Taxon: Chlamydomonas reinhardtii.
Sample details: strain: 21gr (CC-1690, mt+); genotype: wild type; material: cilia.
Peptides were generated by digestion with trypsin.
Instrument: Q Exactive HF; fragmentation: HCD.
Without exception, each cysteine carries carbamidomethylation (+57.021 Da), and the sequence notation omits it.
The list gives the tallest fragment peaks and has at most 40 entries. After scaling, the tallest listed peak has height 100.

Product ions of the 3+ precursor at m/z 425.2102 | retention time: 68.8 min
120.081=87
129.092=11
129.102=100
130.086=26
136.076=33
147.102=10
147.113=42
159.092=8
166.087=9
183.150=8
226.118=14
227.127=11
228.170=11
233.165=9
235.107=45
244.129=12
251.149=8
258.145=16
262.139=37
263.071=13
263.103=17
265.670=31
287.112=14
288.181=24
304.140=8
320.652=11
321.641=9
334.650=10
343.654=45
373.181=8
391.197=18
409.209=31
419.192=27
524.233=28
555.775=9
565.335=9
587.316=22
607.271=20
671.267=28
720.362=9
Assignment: VKDFIM(ox)DFDK (confidence 0.99)
Chemical formula: C58H88N12O18S; Share of listed intensity explained: 50%; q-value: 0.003; From protein: Uncharacterized protein (CHLRE_02g142126v5, A8JDK1)
Identified fragments: y1+ = 147.113, y2+ = 262.139, y3+ = 409.209, y4+ = 524.233, y5+ = 671.267, b2+ = 228.170, y1-H2O+ = 129.102, y1-NH3+ = 130.086, y2-H2O+ = 244.129, y3-H2O+ = 391.197, y5-CH4SO+ = 607.271, imm F = 120.081